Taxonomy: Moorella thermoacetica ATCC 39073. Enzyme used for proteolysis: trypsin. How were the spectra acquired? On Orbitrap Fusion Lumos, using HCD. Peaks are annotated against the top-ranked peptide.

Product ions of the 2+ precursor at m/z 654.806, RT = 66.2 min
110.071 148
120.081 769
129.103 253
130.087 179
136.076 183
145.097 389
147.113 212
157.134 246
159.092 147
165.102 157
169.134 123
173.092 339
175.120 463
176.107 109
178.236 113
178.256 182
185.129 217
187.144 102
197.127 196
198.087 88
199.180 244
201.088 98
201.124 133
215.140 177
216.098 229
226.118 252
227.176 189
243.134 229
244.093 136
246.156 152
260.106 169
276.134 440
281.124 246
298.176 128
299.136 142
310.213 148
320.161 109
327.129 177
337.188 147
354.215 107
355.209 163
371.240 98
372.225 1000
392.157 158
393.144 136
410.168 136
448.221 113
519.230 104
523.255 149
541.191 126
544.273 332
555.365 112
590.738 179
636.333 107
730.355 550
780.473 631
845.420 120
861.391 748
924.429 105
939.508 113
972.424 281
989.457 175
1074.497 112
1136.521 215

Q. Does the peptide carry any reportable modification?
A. No modification to report.

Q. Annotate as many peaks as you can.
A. y1 +K = 147.113; y3 +PQ = 372.225; y5 +GD = 544.273; y6 +W = 730.355; y7 +M = 861.391; y8 +Q = 989.457; y9 +F = 1136.521; b2 +TA = 173.092; b3 +F = 320.161; b4 +Q = 448.221; y1-H2O = 129.103; y1-NH3 = 130.087; y3-H2O = 354.215; y8-NH3 = 972.424; a2 = 145.097; immonium F = 120.081; immonium W = 159.092

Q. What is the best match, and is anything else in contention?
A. TAFQMWGDPQK
Chance of being right: 99%

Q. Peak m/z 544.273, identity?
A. The peak at m/z 544.273 is assigned to y5, which represents the last 5 residues (GDPQK), charge 1+.

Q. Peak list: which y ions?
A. y1, y3, y5, y6, y7, y8 and y9.

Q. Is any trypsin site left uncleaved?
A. Missed cleavages: none.